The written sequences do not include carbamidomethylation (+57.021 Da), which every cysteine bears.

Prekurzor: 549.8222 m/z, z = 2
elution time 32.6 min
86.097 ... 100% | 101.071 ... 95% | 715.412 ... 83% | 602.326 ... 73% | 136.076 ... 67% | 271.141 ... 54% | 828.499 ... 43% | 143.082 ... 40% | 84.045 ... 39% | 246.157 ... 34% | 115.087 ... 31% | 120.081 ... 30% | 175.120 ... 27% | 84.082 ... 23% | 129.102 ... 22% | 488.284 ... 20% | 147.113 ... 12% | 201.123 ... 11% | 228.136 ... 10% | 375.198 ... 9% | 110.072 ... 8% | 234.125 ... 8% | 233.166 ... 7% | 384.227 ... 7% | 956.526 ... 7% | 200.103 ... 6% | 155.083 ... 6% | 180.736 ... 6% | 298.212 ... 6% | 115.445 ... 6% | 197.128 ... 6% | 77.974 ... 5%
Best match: AAQLLNLEAR
Certainty: very likely
Theoretical neutral mass: 1097.6193 Da | Error: +9.6 ppm | Explained intensity: 74% | Bonds covered: 8 of 9 | Measured neutral mass: 1097.630 Da | Order not fixed by the main ion series: none
What each peak is:
86.097 ... 100% imm L/I | 101.071 ... 95% imm Q | 715.412 ... 83% y6 | 602.326 ... 73% y5 | 136.076 ... 67% none | 271.141 ... 54% b3 | 828.499 ... 43% y7 | 143.082 ... 40% b2 | 84.045 ... 39% imm E-H2O | 246.157 ... 34% y2 | 115.087 ... 31% a2 | 120.081 ... 30% none | 175.120 ... 27% y1 | 84.082 ... 23% none | 129.102 ... 22% none | 488.284 ... 20% y4 | 147.113 ... 12% none | 201.123 ... 11% none | 228.136 ... 10% internal LN | 375.198 ... 9% y3 | 110.072 ... 8% none | 234.125 ... 8% none | 233.166 ... 7% none | 384.227 ... 7% b4 | 956.526 ... 7% none | 200.103 ... 6% internal AQ | 155.083 ... 6% none | 180.736 ... 6% none | 298.212 ... 6% none | 115.445 ... 6% none | 197.128 ... 6% none | 77.974 ... 5% none

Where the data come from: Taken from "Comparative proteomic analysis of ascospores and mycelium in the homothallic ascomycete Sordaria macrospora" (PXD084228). organism=Sordaria macrospora. The sample: genotype: wild type; medium: SWG medium. The digestion used trypsin. Fragmentation by HCD; spectra measured on Q Exactive HF.